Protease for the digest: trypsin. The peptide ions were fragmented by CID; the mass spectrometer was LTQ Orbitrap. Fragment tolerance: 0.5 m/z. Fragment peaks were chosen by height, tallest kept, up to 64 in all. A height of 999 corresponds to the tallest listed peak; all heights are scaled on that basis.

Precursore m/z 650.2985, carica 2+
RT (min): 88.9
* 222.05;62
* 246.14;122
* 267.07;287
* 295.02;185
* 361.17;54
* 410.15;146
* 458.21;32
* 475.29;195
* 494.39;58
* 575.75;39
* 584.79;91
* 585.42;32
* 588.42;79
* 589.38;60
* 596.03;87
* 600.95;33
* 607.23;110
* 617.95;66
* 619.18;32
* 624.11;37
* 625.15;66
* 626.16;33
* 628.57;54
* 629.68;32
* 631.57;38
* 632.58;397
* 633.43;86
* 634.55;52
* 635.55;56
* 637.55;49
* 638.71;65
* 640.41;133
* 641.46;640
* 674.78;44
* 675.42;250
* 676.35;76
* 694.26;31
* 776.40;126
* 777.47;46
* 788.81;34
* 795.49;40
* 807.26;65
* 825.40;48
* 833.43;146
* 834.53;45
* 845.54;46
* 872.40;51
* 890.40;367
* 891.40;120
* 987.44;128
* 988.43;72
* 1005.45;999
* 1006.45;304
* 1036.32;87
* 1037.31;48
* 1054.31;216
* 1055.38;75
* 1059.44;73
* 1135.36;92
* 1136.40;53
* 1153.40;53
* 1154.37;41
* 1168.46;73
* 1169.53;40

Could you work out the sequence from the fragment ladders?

The neutral mass is 1298.582 Da for the 2+ precursor at m/z 650.2985.

y fragments, read from the C-terminus, starting with one water and one proton (19.018):
y2 246.14: +227.12 = a gap, perhaps A + R, or K/Q + V, or L/I + N
y3 361.17: +115.03 = D
y4 475.29: +114.12 = N
y5 588.42: +113.13 = L/I
y6 675.42: +87.00 = S
y7 776.40: +100.98 = T
y8 833.43: +57.03 = G
y9 890.40: +56.97 = G
y10 1005.45: +115.05 = D
y11 1168.46: +163.01 = Y
Last y ion to whole peptide (MH+): 131.13 = M

The b series goes from the N-terminus, and its starting value is a proton (1.007):
b2 295.02: +294.01 = a gap, perhaps F + F, or F + M(+15.99), or M + Y, or M(+15.99) + M(+15.99)
b3 410.15: +115.13 = D
b? 625.15: +215.00 = a gap, perhaps K/Q + S, or N + T
b? 825.40: +200.25 = a gap, perhaps A + E, or C + P, or L/I + S, or T + V
b? 1054.31: +228.91 = a gap, perhaps D + N, or K/Q + T
b? 1153.40: +99.09 = V
Whole peptide (MH+, less water) minus the last b ion: 128.18 = K/Q

The matching peptide is MYDGGTSINDVK; 1298.581 Da is its calculated mass. Caveat: nothing in these steps tells L from I or K from Q.

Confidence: secure
Interpreted peaks: 246.14 is y2, 361.17 is y3, 475.29 is y4, 588.42 is y5, 675.42 is y6, 776.40 is y7, 833.43 is y8, 890.40 is y9, 1005.45 is y10, 1168.46 is y11, 584.79 is y11^2+, 295.02 is b2, 410.15 is b3, 625.15 is b6, 825.40 is b8, 1054.31 is b10, 1153.40 is b11, 458.21 is y4-NH3, 872.40 is y9-H2O, 987.44 is y10-H2O, 607.23 is b6-H2O, 694.26 is b7-H2O, 807.26 is b8-H2O, 1036.32 is b10-H2O, 1135.36 is b11-H2O, 267.07 is a2, 641.46 is precursor-H2O^2+, 626.16 is b6 13C, 676.35 is y6 13C, 777.47 is y7 13C, 834.53 is y8 13C, 891.40 is y9 13C, 1006.45 is y10 13C, 1055.38 is b10 13C, 1154.37 is b11 13C, 1169.53 is y11 13C